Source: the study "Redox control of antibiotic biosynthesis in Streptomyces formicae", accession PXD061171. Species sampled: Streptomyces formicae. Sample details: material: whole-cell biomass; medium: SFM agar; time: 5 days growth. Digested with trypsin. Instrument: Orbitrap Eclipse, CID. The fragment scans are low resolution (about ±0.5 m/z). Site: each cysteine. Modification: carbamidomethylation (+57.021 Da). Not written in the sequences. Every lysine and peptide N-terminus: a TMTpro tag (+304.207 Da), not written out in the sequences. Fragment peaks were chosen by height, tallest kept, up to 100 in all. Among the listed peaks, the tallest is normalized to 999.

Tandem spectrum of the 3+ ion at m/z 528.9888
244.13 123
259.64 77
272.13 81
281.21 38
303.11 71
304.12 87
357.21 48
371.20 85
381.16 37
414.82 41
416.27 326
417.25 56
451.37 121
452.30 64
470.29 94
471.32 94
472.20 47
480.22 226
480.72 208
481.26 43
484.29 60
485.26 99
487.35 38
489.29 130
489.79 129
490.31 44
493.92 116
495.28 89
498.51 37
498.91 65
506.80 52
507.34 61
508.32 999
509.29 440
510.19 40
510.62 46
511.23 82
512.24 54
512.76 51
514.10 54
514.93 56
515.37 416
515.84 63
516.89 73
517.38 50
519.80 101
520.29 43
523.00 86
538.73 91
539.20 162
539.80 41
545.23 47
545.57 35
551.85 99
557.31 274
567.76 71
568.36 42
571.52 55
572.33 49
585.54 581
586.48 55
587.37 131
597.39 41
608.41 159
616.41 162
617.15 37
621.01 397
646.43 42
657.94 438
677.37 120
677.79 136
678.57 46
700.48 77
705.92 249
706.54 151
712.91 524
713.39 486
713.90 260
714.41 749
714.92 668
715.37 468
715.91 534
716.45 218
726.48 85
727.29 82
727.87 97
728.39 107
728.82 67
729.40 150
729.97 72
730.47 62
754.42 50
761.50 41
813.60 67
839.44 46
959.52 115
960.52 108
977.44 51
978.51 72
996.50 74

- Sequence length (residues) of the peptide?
  The peptide has 13 residues.

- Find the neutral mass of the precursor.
  1583.945 Da, found by subtracting 1.00728 from the m/z and multiplying the difference by 3.

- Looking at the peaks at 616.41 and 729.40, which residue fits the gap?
  Peak-to-peak difference 112.99; matches leucine or isoleucine (L/I), residue mass 113.08.

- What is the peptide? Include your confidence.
  GRAPGIIAEALGR
Confidence: 99%

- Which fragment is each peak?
  416.27: y4, 545.23: y5, 616.41: y6, 729.40: y7, 996.50: y10, 498.91: y10 2+, 485.26: b7 2+, 585.54: b9 2+, 621.01: b10 2+, 677.79: b11 2+, 705.92: b12 2+, 726.48: b5-NH3, 523.00: parent-H2O 3+, 417.25: y4 isotope

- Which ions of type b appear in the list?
  b7, b9, b10, b11 and b12.

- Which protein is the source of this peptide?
  Putative transcriptional regulator (KY5_3559c, A0A291QAQ6), residues 62 to 74 (shared; other genes: 1).

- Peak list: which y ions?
  y4, y5, y6, y7 and y10.

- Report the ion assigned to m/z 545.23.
  The ion y5 accounts for m/z 545.23: the last 5 residues (EALGR), charge 1+.